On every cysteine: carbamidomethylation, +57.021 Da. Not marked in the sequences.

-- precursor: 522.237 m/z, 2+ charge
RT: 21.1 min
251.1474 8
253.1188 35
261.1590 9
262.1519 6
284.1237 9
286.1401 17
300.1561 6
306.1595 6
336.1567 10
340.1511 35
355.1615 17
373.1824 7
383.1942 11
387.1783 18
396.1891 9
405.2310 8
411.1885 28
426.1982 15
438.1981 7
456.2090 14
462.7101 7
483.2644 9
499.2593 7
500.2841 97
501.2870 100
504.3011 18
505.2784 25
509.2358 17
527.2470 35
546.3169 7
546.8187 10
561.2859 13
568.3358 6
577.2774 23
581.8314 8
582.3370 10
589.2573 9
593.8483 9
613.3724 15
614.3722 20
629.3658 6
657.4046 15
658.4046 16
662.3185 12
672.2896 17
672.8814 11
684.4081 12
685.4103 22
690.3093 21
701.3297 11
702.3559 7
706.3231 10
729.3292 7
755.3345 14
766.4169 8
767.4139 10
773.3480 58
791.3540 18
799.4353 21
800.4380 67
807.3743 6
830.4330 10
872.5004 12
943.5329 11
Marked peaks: 773.35 (b8-H2O), 253.12 (y2), 527.25 (b6), 690.31 (b7), 791.35 (b8), 355.16 (int(PEGA)), 509.24 (b6-H2O), 426.20 (int(PEGAA)), 456.21 (b5), 662.32 (a7), 336.16 (y3-H2O), 284.12 (int(PEG)), 589.26 (int(PEGAAY)), 438.20 (b5-H2O), 300.16 (a3)
Rank 1: TPEGAAYTFS
How sure: 75%
Other contenders: none
Precursor neutral mass: 1042.459 Da

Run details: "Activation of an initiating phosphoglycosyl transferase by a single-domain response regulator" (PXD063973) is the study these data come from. This one is from Myxococcus xanthus DK 1622. Sample conditions: strain: DK1622 background; material: cells. Protease used: trypsin. MS instrument: Orbitrap Exploris 480 | fragmentation: HCD.